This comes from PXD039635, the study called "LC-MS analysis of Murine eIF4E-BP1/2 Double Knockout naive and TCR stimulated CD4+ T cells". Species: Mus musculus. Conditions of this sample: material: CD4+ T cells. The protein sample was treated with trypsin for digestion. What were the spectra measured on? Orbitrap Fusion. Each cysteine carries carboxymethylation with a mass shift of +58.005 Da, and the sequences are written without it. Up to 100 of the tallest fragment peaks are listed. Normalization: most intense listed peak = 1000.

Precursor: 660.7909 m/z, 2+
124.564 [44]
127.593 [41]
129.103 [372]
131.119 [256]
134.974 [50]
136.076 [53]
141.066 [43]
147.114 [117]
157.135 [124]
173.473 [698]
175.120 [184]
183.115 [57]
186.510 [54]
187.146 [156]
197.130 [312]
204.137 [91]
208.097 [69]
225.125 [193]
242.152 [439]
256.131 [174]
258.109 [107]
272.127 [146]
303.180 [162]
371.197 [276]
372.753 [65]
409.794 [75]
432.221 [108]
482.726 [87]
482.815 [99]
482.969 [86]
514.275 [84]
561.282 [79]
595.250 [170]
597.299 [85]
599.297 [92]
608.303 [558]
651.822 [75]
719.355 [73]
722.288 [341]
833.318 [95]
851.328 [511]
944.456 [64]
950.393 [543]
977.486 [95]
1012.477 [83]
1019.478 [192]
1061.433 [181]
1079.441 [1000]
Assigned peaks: y1 (175.120), b2-17 (225.125), b2 (242.152), int(QE) (258.109), y2 (303.180), b3 (371.197), y3 (432.221), y9-18^2 (595.250), y5 (722.288), y6-18 (833.318), y6 (851.328), y7 (950.393), y8-18 (1061.433), y8 (1079.441)
Assignment: LQEVECEEQR - 0.99
Formula: C52H85N15O23S
Calculated monoisotopic mass: 1319.5663 Da
Precursor mass error: +0.7 ppm
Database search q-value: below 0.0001
Protein match: Sorting nexin-1 (Snx1, Q9WV80)
Residues: 313-322
Organism: Mus musculus
Precursor neutral mass: 1319.567 Da
Order not fixed by the main ion series: L1-Q2, C6-E7